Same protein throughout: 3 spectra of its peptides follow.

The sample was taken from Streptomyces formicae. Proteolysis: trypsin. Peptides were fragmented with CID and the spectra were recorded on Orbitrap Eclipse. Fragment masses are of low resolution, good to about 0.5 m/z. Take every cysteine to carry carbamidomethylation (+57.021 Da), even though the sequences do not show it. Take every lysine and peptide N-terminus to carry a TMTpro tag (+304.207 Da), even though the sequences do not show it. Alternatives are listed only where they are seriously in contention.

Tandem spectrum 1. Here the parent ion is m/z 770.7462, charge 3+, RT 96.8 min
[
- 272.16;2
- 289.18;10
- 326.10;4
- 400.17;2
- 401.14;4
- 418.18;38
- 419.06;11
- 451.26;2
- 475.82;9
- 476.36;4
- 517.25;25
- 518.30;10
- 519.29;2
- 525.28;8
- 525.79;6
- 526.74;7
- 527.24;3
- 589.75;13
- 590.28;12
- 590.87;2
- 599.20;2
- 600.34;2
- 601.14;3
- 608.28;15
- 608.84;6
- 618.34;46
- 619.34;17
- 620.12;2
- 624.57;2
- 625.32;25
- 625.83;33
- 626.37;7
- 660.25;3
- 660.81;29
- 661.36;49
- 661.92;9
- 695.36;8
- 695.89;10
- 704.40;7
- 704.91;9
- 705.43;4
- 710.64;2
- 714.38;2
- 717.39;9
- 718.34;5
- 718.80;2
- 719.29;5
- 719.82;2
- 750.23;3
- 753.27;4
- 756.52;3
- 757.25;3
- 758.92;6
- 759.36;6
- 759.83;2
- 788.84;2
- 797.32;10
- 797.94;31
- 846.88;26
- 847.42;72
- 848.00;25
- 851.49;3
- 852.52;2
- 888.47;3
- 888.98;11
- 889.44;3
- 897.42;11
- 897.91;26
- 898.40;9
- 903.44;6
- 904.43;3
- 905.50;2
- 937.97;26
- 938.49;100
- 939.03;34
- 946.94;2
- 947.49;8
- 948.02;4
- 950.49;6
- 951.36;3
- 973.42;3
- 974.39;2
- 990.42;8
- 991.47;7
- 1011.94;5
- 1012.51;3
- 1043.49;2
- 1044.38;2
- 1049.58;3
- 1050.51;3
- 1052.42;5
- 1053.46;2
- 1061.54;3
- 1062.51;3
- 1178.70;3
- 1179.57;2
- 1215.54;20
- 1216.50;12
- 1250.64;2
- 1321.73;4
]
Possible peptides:
1. GGITAFVVEAASEGVTVENR - very high
Peak identities: 289.18 = y(2) | 418.18 = y(3) | 419.06 = y(3) iso1 | 475.82 = b(7)^2 | 517.25 = y(4) | 518.30 = y(4) iso1 | 525.28 = b(8)^2 | 618.34 = y(5) | 619.34 = y(5) iso1 | 625.83 = b(10)^2 | 661.36 = b(11)^2 | 695.36 = b(12)-H2O^2 | 717.39 = y(6) | 718.34 = y(6) iso1 | 797.32 = b(14)^2 | 847.42 = b(15)^2 | 851.49 = b(6) | 852.52 = b(6) iso1 | 888.98 = b(16)-H2O^2 or b(16)-NH3^2 | 897.91 = b(16)^2 | 903.44 = y(8) | 904.43 = y(8) iso1 | 947.49 = b(17)^2 | 950.49 = b(7) | 951.36 = b(7) iso1 | 973.42 = y(9)-NH3 | 974.39 = y(9)-NH3 iso1 | 990.42 = y(9) | 1049.58 = b(8) | 1061.54 = y(10) | 1178.70 = b(9) | 1179.57 = b(9) iso1

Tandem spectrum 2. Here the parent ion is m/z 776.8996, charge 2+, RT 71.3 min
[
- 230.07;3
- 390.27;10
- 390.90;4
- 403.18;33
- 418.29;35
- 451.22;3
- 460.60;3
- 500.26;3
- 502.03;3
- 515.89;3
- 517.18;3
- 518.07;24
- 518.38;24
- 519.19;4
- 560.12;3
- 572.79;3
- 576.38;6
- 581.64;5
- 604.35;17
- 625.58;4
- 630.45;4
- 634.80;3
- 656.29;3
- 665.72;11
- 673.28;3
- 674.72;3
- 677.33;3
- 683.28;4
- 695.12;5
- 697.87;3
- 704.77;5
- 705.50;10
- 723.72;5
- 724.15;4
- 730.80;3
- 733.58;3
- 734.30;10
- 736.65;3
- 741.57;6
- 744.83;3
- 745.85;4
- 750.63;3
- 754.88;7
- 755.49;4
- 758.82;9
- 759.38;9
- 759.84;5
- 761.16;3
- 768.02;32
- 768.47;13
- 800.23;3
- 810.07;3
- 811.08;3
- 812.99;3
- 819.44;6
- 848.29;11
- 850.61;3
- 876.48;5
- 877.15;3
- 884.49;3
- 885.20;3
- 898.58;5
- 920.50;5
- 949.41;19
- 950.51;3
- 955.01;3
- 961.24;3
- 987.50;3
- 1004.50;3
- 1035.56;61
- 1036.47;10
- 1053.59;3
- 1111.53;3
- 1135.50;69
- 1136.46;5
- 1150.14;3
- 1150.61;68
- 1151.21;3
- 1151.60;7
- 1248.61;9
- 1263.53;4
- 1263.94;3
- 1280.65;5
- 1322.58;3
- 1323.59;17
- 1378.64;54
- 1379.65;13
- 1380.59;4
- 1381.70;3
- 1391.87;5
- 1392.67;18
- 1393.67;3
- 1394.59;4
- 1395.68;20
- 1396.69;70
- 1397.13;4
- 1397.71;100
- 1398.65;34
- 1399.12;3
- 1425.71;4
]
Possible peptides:
1. LWTNTDDLDR - very high
Peak identities: 390.27 = a(1) | 403.18 = y(3) | 418.29 = b(1) | 500.26 = y(4)-H2O | 518.07 = y(4) | 576.38 = a(2) | 604.35 = b(2) | 677.33 = a(3) | 705.50 = b(3) | 734.30 = y(6) | 768.02 = precursor-H2O^2 | 819.44 = b(4) | 848.29 = y(7) | 920.50 = b(5) | 949.41 = y(8) | 950.51 = y(8) iso1 | 1035.56 = b(6) | 1036.47 = b(6) iso1 | 1135.50 = y(9) | 1136.46 = y(9) iso1 | 1150.61 = b(7) | 1378.64 = b(9) | 1379.65 = b(9) iso1

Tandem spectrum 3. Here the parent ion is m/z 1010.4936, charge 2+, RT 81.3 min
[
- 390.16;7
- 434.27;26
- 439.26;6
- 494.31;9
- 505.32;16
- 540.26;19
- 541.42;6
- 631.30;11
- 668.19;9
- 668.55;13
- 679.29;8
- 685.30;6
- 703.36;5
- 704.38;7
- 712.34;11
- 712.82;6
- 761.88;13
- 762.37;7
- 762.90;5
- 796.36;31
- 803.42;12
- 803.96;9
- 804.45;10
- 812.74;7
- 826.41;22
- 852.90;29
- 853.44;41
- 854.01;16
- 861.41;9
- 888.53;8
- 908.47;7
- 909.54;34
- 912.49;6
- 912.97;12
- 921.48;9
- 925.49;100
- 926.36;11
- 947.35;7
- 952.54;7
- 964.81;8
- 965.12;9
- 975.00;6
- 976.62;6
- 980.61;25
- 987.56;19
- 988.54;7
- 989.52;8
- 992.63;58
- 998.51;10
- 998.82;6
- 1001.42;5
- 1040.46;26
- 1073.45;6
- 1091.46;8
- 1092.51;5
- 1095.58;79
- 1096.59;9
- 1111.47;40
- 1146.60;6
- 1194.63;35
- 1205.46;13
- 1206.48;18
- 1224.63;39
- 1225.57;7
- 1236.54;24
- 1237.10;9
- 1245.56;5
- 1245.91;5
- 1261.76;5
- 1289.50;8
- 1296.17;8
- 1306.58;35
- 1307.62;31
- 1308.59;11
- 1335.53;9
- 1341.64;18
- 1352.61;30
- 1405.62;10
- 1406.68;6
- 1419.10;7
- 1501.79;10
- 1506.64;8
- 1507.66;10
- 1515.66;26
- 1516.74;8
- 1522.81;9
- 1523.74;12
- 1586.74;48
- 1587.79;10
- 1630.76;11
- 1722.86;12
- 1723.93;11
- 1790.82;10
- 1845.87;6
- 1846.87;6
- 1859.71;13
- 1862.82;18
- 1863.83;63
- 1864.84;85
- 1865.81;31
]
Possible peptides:
1. EAYQLADVFCEQSR - very high
Peak identities: 390.16 = y(3) | 434.27 = b(1) | 505.32 = b(2) | 679.29 = y(5) | 796.36 = b(4) | 826.41 = y(6) | 908.47 = y(7)-NH3 | 909.54 = b(5) | 925.49 = y(7) | 926.36 = y(7) iso1 | 952.54 = a(6) | 980.61 = b(6) | 1001.42 = precursor-H2O^2 | 1040.46 = y(8) | 1095.58 = b(7) | 1096.59 = b(7) iso1 | 1111.47 = y(9) | 1194.63 = b(8) | 1224.63 = y(10) | 1225.57 = y(10) iso1 | 1341.64 = b(9) | 1352.61 = y(11) | 1501.79 = b(10) | 1515.66 = y(12) | 1516.74 = y(12) iso1 | 1586.74 = y(13) | 1587.79 = y(13) iso1 | 1630.76 = b(11) | 1845.87 = b(13) | 1846.87 = b(13) iso1

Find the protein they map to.
Butyryl-CoA dehydrogenase (KY5_5837, A0A291QHD7).

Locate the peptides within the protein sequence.
GGITAFVVEAASEGVTVENR (233-252), EAYQLADVFCEQSR (571-584), LWTNTDDLDR (594-603).

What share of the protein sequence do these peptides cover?
Of 649 residues, they cover 44 (7%).